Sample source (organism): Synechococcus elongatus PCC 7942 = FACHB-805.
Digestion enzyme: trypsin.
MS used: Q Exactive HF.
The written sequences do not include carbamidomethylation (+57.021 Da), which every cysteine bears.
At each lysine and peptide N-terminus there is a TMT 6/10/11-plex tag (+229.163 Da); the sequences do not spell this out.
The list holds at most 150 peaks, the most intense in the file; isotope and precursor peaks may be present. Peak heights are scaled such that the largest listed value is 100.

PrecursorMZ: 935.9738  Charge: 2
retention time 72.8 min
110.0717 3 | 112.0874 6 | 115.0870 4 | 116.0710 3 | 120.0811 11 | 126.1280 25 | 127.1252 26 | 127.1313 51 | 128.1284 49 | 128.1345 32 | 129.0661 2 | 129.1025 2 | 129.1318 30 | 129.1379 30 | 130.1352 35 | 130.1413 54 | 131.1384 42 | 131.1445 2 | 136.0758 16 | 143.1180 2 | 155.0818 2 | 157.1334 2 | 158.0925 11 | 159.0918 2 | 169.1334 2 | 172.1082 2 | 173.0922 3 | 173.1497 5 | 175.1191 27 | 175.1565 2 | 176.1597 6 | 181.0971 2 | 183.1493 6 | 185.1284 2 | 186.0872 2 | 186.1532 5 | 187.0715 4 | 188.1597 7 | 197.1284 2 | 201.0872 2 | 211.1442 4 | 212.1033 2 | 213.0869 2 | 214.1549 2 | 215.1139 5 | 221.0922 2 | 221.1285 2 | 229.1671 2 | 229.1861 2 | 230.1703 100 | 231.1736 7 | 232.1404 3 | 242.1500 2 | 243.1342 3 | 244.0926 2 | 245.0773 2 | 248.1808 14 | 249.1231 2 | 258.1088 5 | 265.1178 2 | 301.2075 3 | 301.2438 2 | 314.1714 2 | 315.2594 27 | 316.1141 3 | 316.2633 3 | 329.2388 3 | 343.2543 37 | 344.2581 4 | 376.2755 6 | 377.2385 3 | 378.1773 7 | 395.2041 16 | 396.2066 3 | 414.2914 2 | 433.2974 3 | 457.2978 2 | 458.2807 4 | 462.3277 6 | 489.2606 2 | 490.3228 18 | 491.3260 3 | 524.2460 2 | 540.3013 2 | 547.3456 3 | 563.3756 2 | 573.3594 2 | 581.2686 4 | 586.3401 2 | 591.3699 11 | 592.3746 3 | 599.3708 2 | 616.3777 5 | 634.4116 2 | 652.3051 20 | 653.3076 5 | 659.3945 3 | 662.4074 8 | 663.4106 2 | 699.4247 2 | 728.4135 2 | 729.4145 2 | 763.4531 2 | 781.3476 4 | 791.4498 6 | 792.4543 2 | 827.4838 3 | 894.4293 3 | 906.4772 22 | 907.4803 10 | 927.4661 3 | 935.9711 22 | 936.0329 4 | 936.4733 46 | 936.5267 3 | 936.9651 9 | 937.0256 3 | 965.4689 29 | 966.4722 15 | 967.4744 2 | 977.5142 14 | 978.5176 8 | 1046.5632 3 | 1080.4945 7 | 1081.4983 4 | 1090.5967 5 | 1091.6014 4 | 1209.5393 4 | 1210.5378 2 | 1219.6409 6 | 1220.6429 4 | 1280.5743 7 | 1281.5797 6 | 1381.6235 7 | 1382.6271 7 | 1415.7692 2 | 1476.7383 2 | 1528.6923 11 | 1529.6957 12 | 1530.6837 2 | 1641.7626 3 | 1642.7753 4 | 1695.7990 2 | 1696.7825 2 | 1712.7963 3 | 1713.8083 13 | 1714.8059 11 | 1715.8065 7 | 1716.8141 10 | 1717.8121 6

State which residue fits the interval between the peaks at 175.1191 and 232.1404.
The separation is 57.0213, consistent with glycine (G) at residue mass 57.0215.

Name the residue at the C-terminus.
Arginine (R)

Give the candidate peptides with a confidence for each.
LFTAEDALEAGEYGR
Confidence: 0.99

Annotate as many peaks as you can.
  112.0874 immonium R-NH3
  120.0811 immonium F
  126.1280 reporter
  127.1252 reporter
  127.1313 reporter
  128.1284 reporter
  128.1345 reporter
  129.0661 internal-AG
  129.1318 reporter
  129.1379 reporter
  130.1352 reporter
  130.1413 reporter
  131.1384 reporter
  131.1445 reporter
  136.0758 immonium Y
  155.0818 internal-TA-H2O
  157.1334 internal-AL-CO
  158.0925 y1-NH3
  173.0922 internal-TA
  175.1191 y1
  185.1284 internal-AL
  187.0715 internal-DA
  201.0872 internal-AE
  215.1139 y2-NH3
  221.0922 internal-YG
  221.1285 internal-FT-CO
  230.1703 intact tag
  231.1736 intact tag 13C
  232.1404 y2
  243.1342 internal-LE
  245.0773 internal-ED
  249.1231 internal-FT
  258.1088 internal-EAG
  314.1714 internal-ALE
  315.2594 a1
  316.1141 internal-AED
  316.2633 a1 13C
  343.2543 b1
  344.2581 b1 13C
  378.1773 y3-NH3
  395.2041 y3
  396.2066 y3 13C
  462.3277 a2
  490.3228 b2
  491.3260 b2 13C
  524.2460 y4
  563.3756 a3
  573.3594 b3-H2O
  581.2686 y5
  591.3699 b3
  592.3746 b3 13C
  634.4116 a4
  652.3051 y6
  653.3076 y6 13C
  662.4074 b4
  663.4106 b4 13C
  763.4531 a5
  781.3476 y7
  791.4498 b5
  792.4543 b5 13C
  894.4293 y8
  906.4772 b6
  907.4803 b6 13C
  927.4661 parent-NH3++
  935.9711 parent++
  936.4733 parent++ 13C
  965.4689 y9
  966.4722 y9 13C
  967.4744 y9 13C2
  977.5142 b7
  978.5176 b7 13C
  1080.4945 y10
  1081.4983 y10 13C
  1090.5967 b8
  1091.6014 b8 13C
  1209.5393 y11
  1210.5378 y11 13C
  1219.6409 b9
  1220.6429 b9 13C
  1280.5743 y12
  1281.5797 y12 13C
  1381.6235 y13
  1382.6271 y13 13C
  1476.7383 b12
  1528.6923 y14
  1529.6957 y14 13C

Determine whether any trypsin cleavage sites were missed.
The peptide contains none.

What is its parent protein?
Coenzyme Q (Ubiquinone) biosynthesis protein Coq4 (Synpcc7942_0768, Q31Q69), residues 29 to 43 (not unique: other genes encoding it, 1).